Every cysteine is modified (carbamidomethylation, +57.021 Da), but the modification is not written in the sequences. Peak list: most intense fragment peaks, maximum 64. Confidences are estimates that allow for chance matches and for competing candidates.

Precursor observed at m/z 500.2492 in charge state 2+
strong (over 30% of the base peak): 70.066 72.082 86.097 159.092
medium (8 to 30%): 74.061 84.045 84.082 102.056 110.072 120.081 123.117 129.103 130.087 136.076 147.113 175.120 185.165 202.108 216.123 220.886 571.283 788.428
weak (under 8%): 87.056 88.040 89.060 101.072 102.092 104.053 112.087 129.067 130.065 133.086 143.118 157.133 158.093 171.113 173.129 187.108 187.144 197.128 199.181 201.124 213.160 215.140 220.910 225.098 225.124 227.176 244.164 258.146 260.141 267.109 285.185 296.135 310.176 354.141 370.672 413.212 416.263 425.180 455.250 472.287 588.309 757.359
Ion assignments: {"imm. T": 74.06, "imm. E-H2O": 84.05, "imm. K-NH3": 84.08, "imm. L/I": 86.10, "imm. E": 102.06, "imm. H": 110.07, "y1-H2O": 129.10, "y1-NH3": 130.09, "y1": 147.11, "imm. W": 159.09, "a2": 215.14, "b2-H2O": 225.12, "y2-H2O": 258.15, "int. ASH": 296.14, "int. SHE": 354.14, "y6-NH3^2": 370.67, "y3": 413.21, "int. ASHE": 425.18, "y5": 571.28, "y6": 757.36}
Rank 1: (fo)-LTWASHEK, 60% / LT(fo)WASHEK, 5% / other, 35%
The peaks do not settle the modification site.

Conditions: The proteins were cleaved with trypsin. The measurements used Q Exactive HF as the mass spectrometer and HCD for fragmentation.